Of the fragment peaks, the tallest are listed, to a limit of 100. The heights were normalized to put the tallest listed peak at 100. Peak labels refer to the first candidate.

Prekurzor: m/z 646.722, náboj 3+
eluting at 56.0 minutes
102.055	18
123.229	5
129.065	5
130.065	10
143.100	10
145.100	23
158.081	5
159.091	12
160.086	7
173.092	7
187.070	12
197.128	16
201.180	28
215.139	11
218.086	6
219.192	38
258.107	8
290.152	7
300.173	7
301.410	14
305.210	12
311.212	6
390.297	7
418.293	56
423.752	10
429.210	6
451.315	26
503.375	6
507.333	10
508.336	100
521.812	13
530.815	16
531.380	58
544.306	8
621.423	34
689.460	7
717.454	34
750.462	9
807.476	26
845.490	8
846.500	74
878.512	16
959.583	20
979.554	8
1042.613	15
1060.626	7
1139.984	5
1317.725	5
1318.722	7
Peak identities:
  102.055 immonium E
  129.065 int(AG)
  159.091 immonium W
  173.092 int(TA)
  187.070 int(GE)
  197.128 int(IT-H2O)
  215.139 int(IT)
  258.107 int(AGE)
  305.210 tag ion
  311.212 y3++
  390.297 a1
  418.293 b1
  429.210 int(LWE)
  451.315 y1
  503.375 a2
  508.336 y2
  531.380 b2
  621.423 y3
  689.460 a3
  717.454 b3
  750.462 y4
  807.476 y5
  846.500 b4
  878.512 y6
  959.583 b5
  979.554 y7
  1042.613 b6-H2O
  1060.626 b6
  1317.725 b9
  1318.722 b9 isotope
Peptide matches:
#1 [iTRAQ8plex]-ILWEITAGELGK[iTRAQ8plex] (almost certain, 99%)
Molecular formula: C76[13C]14H148N20[15N]2O24 | Calculated mass: 1937.1447 Da | Intensity explained: 73% | Precursor neutral mass: 1937.144 Da

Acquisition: The specimen is from Penaeus vannamei. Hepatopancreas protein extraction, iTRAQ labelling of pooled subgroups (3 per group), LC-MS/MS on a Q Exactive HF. The protease here was trypsin. The instrument used was Q Exactive HF.